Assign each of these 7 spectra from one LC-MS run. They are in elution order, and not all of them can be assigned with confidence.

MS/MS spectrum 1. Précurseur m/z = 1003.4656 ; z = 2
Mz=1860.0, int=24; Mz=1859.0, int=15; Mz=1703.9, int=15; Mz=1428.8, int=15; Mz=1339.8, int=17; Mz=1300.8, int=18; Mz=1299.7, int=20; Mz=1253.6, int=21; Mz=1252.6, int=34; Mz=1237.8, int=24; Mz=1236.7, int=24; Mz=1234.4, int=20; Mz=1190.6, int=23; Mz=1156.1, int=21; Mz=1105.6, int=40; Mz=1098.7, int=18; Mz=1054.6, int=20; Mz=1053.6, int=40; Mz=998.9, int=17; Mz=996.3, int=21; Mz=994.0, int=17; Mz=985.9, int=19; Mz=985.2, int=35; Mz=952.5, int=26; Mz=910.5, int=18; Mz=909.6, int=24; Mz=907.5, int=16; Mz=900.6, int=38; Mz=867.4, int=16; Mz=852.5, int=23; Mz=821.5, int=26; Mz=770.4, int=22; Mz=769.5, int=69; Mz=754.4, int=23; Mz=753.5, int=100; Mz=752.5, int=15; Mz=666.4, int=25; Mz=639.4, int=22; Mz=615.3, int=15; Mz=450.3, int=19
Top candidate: SAIFSAEDMGSGVSSEFGVK picked at isotope +1
Match probability: 99%
Explained intensity: 49%
Peak identities:
Mz=1860.0, int=24, id=?; Mz=1859.0, int=15, id=b19; Mz=1703.9, int=15, id=?; Mz=1428.8, int=15, id=y14; Mz=1339.8, int=17, id=b14; Mz=1300.8, int=18, id=y13 13C; Mz=1299.7, int=20, id=y13; Mz=1253.6, int=21, id=b13 13C; Mz=1252.6, int=34, id=b13; Mz=1237.8, int=24, id=?; Mz=1236.7, int=24, id=?; Mz=1234.4, int=20, id=?; Mz=1190.6, int=23, id=?; Mz=1156.1, int=21, id=?; Mz=1105.6, int=40, id=?; Mz=1098.7, int=18, id=?; Mz=1054.6, int=20, id=y11 13C; Mz=1053.6, int=40, id=y11; Mz=998.9, int=17, id=?; Mz=996.3, int=21, id=?; Mz=994.0, int=17, id=precursor-H2O²⁺; Mz=985.9, int=19, id=?; Mz=985.2, int=35, id=?; Mz=952.5, int=26, id=b9; Mz=910.5, int=18, id=?; Mz=909.6, int=24, id=y9; Mz=907.5, int=16, id=?; Mz=900.6, int=38, id=?; Mz=867.4, int=16, id=y17²⁺; Mz=852.5, int=23, id=y8; Mz=821.5, int=26, id=b8; Mz=770.4, int=22, id=?; Mz=769.5, int=69, id=?; Mz=754.4, int=23, id=y7 13C; Mz=753.5, int=100, id=y7; Mz=752.5, int=15, id=?; Mz=666.4, int=25, id=y6; Mz=639.4, int=22, id=?; Mz=615.3, int=15, id=?; Mz=450.3, int=19, id=y4

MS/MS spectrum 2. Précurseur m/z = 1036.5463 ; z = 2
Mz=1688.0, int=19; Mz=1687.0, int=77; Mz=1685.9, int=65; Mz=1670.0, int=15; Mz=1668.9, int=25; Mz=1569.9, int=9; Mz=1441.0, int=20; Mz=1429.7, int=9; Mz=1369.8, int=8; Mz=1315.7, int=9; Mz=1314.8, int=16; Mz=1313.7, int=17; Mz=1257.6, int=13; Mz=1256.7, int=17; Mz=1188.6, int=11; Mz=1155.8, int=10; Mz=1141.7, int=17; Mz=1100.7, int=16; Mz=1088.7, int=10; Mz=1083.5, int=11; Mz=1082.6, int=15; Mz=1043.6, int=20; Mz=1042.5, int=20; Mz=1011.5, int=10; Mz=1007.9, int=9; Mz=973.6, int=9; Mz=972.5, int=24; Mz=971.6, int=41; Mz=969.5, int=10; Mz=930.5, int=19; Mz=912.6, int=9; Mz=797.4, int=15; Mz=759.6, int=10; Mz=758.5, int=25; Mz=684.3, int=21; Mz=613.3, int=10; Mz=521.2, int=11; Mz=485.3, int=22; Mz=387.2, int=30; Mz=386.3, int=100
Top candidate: MGTVIEALDVANVDSAVPAAK picked at isotope +1
Match probability: 99%
Explained intensity: 85%
Peak identities:
Mz=1688.0, int=19, id=?; Mz=1687.0, int=77, id=b17 13C; Mz=1685.9, int=65, id=b17; Mz=1670.0, int=15, id=b17-NH3 13C; Mz=1668.9, int=25, id=b17-NH3; Mz=1569.9, int=9, id=y16; Mz=1441.0, int=20, id=y15; Mz=1429.7, int=9, id=?; Mz=1369.8, int=8, id=y14; Mz=1315.7, int=9, id=?; Mz=1314.8, int=16, id=b13 13C; Mz=1313.7, int=17, id=b13; Mz=1257.6, int=13, id=y13 13C; Mz=1256.7, int=17, id=y13; Mz=1188.6, int=11, id=?; Mz=1155.8, int=10, id=?; Mz=1141.7, int=17, id=y12; Mz=1100.7, int=16, id=b11; Mz=1088.7, int=10, id=?; Mz=1083.5, int=11, id=b11-H2O 13C; Mz=1082.6, int=15, id=b11-H2O; Mz=1043.6, int=20, id=?; Mz=1042.5, int=20, id=y11; Mz=1011.5, int=10, id=b10-H2O; Mz=1007.9, int=9, id=?; Mz=973.6, int=9, id=?; Mz=972.5, int=24, id=y10 13C; Mz=971.6, int=41, id=y10; Mz=969.5, int=10, id=?; Mz=930.5, int=19, id=b9; Mz=912.6, int=9, id=b9-H2O; Mz=797.4, int=15, id=b8-H2O; Mz=759.6, int=10, id=y8 13C; Mz=758.5, int=25, id=y8; Mz=684.3, int=21, id=b7-H2O; Mz=613.3, int=10, id=b6-H2O; Mz=521.2, int=11, id=?; Mz=485.3, int=22, id=y5; Mz=387.2, int=30, id=y4 13C; Mz=386.3, int=100, id=y4

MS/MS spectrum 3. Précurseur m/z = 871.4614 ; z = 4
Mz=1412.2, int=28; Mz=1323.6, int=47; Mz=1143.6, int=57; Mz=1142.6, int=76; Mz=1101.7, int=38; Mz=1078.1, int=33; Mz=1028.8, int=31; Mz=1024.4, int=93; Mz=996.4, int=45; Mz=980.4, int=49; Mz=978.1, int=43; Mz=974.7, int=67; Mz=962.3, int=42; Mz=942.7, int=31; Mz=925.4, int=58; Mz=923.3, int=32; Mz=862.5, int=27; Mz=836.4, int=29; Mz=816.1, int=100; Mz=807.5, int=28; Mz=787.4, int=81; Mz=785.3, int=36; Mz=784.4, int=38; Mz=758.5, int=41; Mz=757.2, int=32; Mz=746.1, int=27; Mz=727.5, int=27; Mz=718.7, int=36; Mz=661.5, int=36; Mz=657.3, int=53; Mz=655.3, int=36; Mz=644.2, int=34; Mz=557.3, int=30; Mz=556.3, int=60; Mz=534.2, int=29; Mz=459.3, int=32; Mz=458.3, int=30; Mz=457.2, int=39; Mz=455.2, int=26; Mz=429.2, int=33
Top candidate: KYLEQLTEDTTLVVMSGHPLGLFPSRPEAPR picked at isotope +1
Match probability: 90%
Explained intensity: 22%
Peak identities:
Mz=1412.2, int=28, id=?; Mz=1323.6, int=47, id=?; Mz=1143.6, int=57, id=?; Mz=1142.6, int=76, id=?; Mz=1101.7, int=38, id=?; Mz=1078.1, int=33, id=?; Mz=1028.8, int=31, id=?; Mz=1024.4, int=93, id=y19²⁺; Mz=996.4, int=45, id=?; Mz=980.4, int=49, id=?; Mz=978.1, int=43, id=?; Mz=974.7, int=67, id=y18²⁺; Mz=962.3, int=42, id=?; Mz=942.7, int=31, id=?; Mz=925.4, int=58, id=y17²⁺; Mz=923.3, int=32, id=?; Mz=862.5, int=27, id=?; Mz=836.4, int=29, id=?; Mz=816.1, int=100, id=y15²⁺; Mz=807.5, int=28, id=?; Mz=787.4, int=81, id=?; Mz=785.3, int=36, id=?; Mz=784.4, int=38, id=?; Mz=758.5, int=41, id=?; Mz=757.2, int=32, id=?; Mz=746.1, int=27, id=?; Mz=727.5, int=27, id=?; Mz=718.7, int=36, id=?; Mz=661.5, int=36, id=?; Mz=657.3, int=53, id=?; Mz=655.3, int=36, id=?; Mz=644.2, int=34, id=?; Mz=557.3, int=30, id=?; Mz=556.3, int=60, id=?; Mz=534.2, int=29, id=b4; Mz=459.3, int=32, id=?; Mz=458.3, int=30, id=?; Mz=457.2, int=39, id=?; Mz=455.2, int=26, id=y4-NH3 or y8²⁺; Mz=429.2, int=33, id=?

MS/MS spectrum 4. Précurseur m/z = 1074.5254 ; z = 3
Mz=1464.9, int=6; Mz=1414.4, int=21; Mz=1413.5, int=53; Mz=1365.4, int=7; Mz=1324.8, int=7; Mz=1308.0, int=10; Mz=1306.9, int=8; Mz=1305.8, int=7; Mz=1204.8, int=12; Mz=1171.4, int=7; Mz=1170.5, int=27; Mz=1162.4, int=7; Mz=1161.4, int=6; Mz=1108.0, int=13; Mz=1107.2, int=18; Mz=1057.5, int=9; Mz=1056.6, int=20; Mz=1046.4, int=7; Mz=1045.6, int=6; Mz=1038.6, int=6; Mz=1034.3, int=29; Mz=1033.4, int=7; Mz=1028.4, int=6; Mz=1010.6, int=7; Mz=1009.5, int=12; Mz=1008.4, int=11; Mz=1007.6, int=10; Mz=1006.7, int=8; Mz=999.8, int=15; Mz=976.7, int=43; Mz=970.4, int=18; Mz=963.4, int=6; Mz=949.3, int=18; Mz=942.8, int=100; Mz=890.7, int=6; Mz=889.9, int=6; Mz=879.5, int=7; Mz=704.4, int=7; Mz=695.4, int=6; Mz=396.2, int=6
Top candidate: FFTPGGSSTPMLTPEHLDTPLDYENLAAAK picked at isotope +1
Match probability: 75%
Next best: FFTPGGSSTPMLTPEHLDTPLDYEN(deam)LAAAK 15%
A deamidated peptide is hard to tell from a heavier isotope of the unmodified one.
Peak identities (best match):
Mz=1464.9, int=6, id=?; Mz=1414.4, int=21, id=?; Mz=1413.5, int=53, id=y27²⁺; Mz=1365.4, int=7, id=?; Mz=1324.8, int=7, id=b13; Mz=1308.0, int=10, id=y24²⁺; Mz=1306.9, int=8, id=b13-H2O; Mz=1305.8, int=7, id=y12; Mz=1204.8, int=12, id=y11; Mz=1171.4, int=7, id=?; Mz=1170.5, int=27, id=y21²⁺; Mz=1162.4, int=7, id=?; Mz=1161.4, int=6, id=y21-H2O²⁺; Mz=1108.0, int=13, id=?; Mz=1107.2, int=18, id=?; Mz=1057.5, int=9, id=?; Mz=1056.6, int=20, id=?; Mz=1046.4, int=7, id=?; Mz=1045.6, int=6, id=?; Mz=1038.6, int=6, id=?; Mz=1034.3, int=29, id=?; Mz=1033.4, int=7, id=?; Mz=1028.4, int=6, id=?; Mz=1010.6, int=7, id=?; Mz=1009.5, int=12, id=?; Mz=1008.4, int=11, id=?; Mz=1007.6, int=10, id=?; Mz=1006.7, int=8, id=?; Mz=999.8, int=15, id=y18²⁺; Mz=976.7, int=43, id=?; Mz=970.4, int=18, id=y28-H2O³⁺; Mz=963.4, int=6, id=?; Mz=949.3, int=18, id=y17²⁺; Mz=942.8, int=100, id=y27³⁺; Mz=890.7, int=6, id=?; Mz=889.9, int=6, id=?; Mz=879.5, int=7, id=y8; Mz=704.4, int=7, id=?; Mz=695.4, int=6, id=?; Mz=396.2, int=6, id=b3

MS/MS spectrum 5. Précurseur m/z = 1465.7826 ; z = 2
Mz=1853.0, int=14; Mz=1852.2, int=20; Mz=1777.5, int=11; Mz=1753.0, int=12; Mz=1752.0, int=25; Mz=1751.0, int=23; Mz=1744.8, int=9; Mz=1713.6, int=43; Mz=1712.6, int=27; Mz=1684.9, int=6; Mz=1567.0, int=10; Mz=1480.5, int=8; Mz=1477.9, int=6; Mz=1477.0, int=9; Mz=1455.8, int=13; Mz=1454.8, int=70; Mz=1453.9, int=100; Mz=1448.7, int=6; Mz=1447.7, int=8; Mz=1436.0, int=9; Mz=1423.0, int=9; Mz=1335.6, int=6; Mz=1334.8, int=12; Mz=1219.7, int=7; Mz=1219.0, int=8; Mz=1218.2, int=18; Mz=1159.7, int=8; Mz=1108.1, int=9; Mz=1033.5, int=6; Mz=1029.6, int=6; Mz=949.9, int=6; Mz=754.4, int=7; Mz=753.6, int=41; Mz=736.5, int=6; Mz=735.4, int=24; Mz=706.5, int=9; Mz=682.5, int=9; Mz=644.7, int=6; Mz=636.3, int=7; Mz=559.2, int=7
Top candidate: AAPSTILVPVETPSIPPAADEQSVAAELR picked at isotope +1
Match probability: 90%
Explained intensity: 51%
Peak identities:
Mz=1853.0, int=14, id=y18 13C; Mz=1852.2, int=20, id=y18; Mz=1777.5, int=11, id=?; Mz=1753.0, int=12, id=?; Mz=1752.0, int=25, id=y17 13C; Mz=1751.0, int=23, id=y17; Mz=1744.8, int=9, id=?; Mz=1713.6, int=43, id=?; Mz=1712.6, int=27, id=?; Mz=1684.9, int=6, id=?; Mz=1567.0, int=10, id=y15; Mz=1480.5, int=8, id=?; Mz=1477.9, int=6, id=b15 13C; Mz=1477.0, int=9, id=b15; Mz=1455.8, int=13, id=?; Mz=1454.8, int=70, id=y14 13C; Mz=1453.9, int=100, id=y14; Mz=1448.7, int=6, id=?; Mz=1447.7, int=8, id=?; Mz=1436.0, int=9, id=?; Mz=1423.0, int=9, id=?; Mz=1335.6, int=6, id=?; Mz=1334.8, int=12, id=?; Mz=1219.7, int=7, id=?; Mz=1219.0, int=8, id=?; Mz=1218.2, int=18, id=?; Mz=1159.7, int=8, id=?; Mz=1108.1, int=9, id=?; Mz=1033.5, int=6, id=?; Mz=1029.6, int=6, id=?; Mz=949.9, int=6, id=?; Mz=754.4, int=7, id=b8 13C; Mz=753.6, int=41, id=b8; Mz=736.5, int=6, id=?; Mz=735.4, int=24, id=?; Mz=706.5, int=9, id=?; Mz=682.5, int=9, id=?; Mz=644.7, int=6, id=?; Mz=636.3, int=7, id=?; Mz=559.2, int=7, id=?

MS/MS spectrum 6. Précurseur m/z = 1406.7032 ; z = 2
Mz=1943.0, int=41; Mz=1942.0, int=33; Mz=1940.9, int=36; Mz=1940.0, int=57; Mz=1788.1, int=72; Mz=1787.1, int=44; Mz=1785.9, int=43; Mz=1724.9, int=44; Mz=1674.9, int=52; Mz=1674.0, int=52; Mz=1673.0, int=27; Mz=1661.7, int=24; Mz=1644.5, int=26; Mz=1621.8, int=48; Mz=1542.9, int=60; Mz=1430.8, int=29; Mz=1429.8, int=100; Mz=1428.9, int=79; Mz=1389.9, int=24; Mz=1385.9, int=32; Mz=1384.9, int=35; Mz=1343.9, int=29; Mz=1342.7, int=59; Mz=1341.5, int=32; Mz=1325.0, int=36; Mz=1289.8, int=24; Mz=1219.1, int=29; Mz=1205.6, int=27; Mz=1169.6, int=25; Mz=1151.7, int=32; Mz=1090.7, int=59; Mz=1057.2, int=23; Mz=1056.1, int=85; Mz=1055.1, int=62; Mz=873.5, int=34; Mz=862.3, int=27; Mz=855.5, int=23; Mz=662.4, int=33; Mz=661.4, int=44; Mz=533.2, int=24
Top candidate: SFLQSYSGGVLMISHDTDLVEATVN(deam)K
Match probability: 75%
Next best: SFLQ(deam)SYSGGVLMISHDTDLVEATVNK 10%; SFLQSYSGGVLMISHDTDLVEATVNK picked at isotope +1 5%
A deamidated peptide is hard to tell from a heavier isotope of the unmodified one.
Peak identities (best match):
Mz=1943.0, int=41, id=?; Mz=1942.0, int=33, id=?; Mz=1940.9, int=36, id=?; Mz=1940.0, int=57, id=?; Mz=1788.1, int=72, id=?; Mz=1787.1, int=44, id=?; Mz=1785.9, int=43, id=?; Mz=1724.9, int=44, id=?; Mz=1674.9, int=52, id=y15 13C; Mz=1674.0, int=52, id=y15; Mz=1673.0, int=27, id=?; Mz=1661.7, int=24, id=?; Mz=1644.5, int=26, id=?; Mz=1621.8, int=48, id=?; Mz=1542.9, int=60, id=y14; Mz=1430.8, int=29, id=y13 13C; Mz=1429.8, int=100, id=y13; Mz=1428.9, int=79, id=?; Mz=1389.9, int=24, id=?; Mz=1385.9, int=32, id=?; Mz=1384.9, int=35, id=?; Mz=1343.9, int=29, id=y12 13C; Mz=1342.7, int=59, id=y12; Mz=1341.5, int=32, id=?; Mz=1325.0, int=36, id=?; Mz=1289.8, int=24, id=y24²⁺; Mz=1219.1, int=29, id=?; Mz=1205.6, int=27, id=y11; Mz=1169.6, int=25, id=?; Mz=1151.7, int=32, id=?; Mz=1090.7, int=59, id=y10; Mz=1057.2, int=23, id=?; Mz=1056.1, int=85, id=?; Mz=1055.1, int=62, id=?; Mz=873.5, int=34, id=?; Mz=862.3, int=27, id=b16²⁺; Mz=855.5, int=23, id=?; Mz=662.4, int=33, id=?; Mz=661.4, int=44, id=?; Mz=533.2, int=24, id=y5

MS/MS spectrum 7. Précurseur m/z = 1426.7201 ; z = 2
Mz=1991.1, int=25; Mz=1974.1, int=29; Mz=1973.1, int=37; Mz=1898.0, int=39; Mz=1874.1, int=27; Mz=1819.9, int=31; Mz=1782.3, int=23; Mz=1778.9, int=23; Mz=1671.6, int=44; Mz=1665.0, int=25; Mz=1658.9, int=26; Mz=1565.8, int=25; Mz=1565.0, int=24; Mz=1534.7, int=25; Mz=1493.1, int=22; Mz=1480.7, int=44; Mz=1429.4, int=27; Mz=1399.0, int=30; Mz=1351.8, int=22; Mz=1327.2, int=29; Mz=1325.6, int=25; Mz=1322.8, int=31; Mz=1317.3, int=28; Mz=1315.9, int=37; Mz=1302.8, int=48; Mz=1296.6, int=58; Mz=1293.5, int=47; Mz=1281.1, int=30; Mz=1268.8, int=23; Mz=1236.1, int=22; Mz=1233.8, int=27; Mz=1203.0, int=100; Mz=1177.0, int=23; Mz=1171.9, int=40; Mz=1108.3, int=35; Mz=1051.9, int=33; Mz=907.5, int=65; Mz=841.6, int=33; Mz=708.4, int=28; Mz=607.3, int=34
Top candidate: LVTTGLGSETDLTAMQALAAQATMATER picked at isotope +1
Match probability: 40%
Peak identities:
Mz=1991.1, int=25, id=?; Mz=1974.1, int=29, id=?; Mz=1973.1, int=37, id=?; Mz=1898.0, int=39, id=?; Mz=1874.1, int=27, id=b19; Mz=1819.9, int=31, id=?; Mz=1782.3, int=23, id=?; Mz=1778.9, int=23, id=?; Mz=1671.6, int=44, id=?; Mz=1665.0, int=25, id=y16; Mz=1658.9, int=26, id=?; Mz=1565.8, int=25, id=?; Mz=1565.0, int=24, id=?; Mz=1534.7, int=25, id=?; Mz=1493.1, int=22, id=?; Mz=1480.7, int=44, id=?; Mz=1429.4, int=27, id=?; Mz=1399.0, int=30, id=?; Mz=1351.8, int=22, id=?; Mz=1327.2, int=29, id=?; Mz=1325.6, int=25, id=?; Mz=1322.8, int=31, id=?; Mz=1317.3, int=28, id=?; Mz=1315.9, int=37, id=?; Mz=1302.8, int=48, id=?; Mz=1296.6, int=58, id=?; Mz=1293.5, int=47, id=?; Mz=1281.1, int=30, id=?; Mz=1268.8, int=23, id=?; Mz=1236.1, int=22, id=?; Mz=1233.8, int=27, id=y12; Mz=1203.0, int=100, id=?; Mz=1177.0, int=23, id=?; Mz=1171.9, int=40, id=?; Mz=1108.3, int=35, id=?; Mz=1051.9, int=33, id=?; Mz=907.5, int=65, id=y8; Mz=841.6, int=33, id=?; Mz=708.4, int=28, id=y6; Mz=607.3, int=34, id=y5

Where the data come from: This one is from Cutibacterium granulosum DSM 20700. Proteins were subjected to digestion with trypsin. Spectra from Orbitrap Fusion Lumos, fragmentation method CID. The fragment scans are low resolution (about ±0.5 m/z).